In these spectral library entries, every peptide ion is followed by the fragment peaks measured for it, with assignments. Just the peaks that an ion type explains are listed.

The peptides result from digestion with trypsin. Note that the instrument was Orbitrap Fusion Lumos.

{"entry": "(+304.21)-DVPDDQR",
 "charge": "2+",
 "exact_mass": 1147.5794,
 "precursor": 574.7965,
 "peak_list": [[175.1186, 77, "y1"], [285.1663, 39, "y2-18"], [286.1500, 87, "y2-17"], [303.1771, 1000, "y2"], [305.2145, 19, "tag ion"], [328.1130, 24, "internal PDD"], [401.1783, 21, "y3-17"], [418.2040, 176, "y3"], [420.2399, 255, "b1"], [491.3132, 45, "a2"], [519.3095, 233, "b2"], [613.2552, 22, "y5-17"], [630.2837, 62, "y5"], [729.3512, 351, "y6"], [731.3882, 109, "b4"], [846.4160, 243, "b5"]]}
Probability: 0.98

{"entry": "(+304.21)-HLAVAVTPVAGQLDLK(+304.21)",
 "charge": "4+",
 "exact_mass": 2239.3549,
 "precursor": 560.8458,
 "peak_list": [[268.1666, 128, "internal PVA"], [313.7000, 443, "b3^2"], [363.2347, 524, "b4^2"], [398.7528, 962, "b5^2"], [442.2734, 200, "b1"], [448.2879, 326, "b6^2"], [451.3191, 1000, "y1"], [489.8051, 825, "b7-18^2"], [498.8118, 632, "b7^2"], [547.3394, 430, "b8^2"], [564.4033, 470, "y2"], [626.3940, 208, "b3"], [679.4280, 483, "y3"], [725.4635, 183, "b4"], [792.5143, 133, "y4"], [895.5665, 174, "b6"]]}
Probability: 0.99

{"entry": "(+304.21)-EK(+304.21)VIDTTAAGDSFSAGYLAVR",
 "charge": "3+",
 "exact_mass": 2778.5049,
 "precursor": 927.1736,
 "peak_list": [[136.0753, 283, "Imm-Y"], [434.2543, 160, "b1"], [483.3183, 187, "b3^2"], [539.8575, 163, "b4^2"], [540.3597, 184, "b4^2 isotope"], [597.3716, 1000, "b5^2"], [647.8938, 291, "b6^2"], [689.4151, 202, "b7-18^2"], [698.4175, 353, "b7^2"], [733.9380, 333, "b8^2"], [769.4553, 349, "b9^2"], [836.4612, 212, "y8"], [855.4790, 283, "b11^2"], [921.1718, 172, "parent-18^3"], [1070.5614, 560, "y10"], [1242.6041, 430, "y12"], [1313.6544, 419, "y13"], [1384.6760, 193, "y14"], [1586.7810, 305, "y16"], [1701.7963, 158, "y17"]]}
Probability: 0.99

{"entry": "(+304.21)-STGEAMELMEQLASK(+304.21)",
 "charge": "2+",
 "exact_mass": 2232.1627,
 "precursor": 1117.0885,
 "peak_list": [[392.2466, 581, "b1"], [451.3187, 621, "y1"], [538.3516, 1000, "y2"], [609.3879, 501, "y3"], [679.3575, 615, "b4"], [722.4727, 526, "y4"], [750.3961, 722, "b5"], [850.5345, 401, "y5"], [1010.4753, 817, "b7"], [1108.5804, 468, "parent-17^2"], [1110.6217, 347, "y7"], [1223.7056, 298, "y8"]]}
Probability: 0.99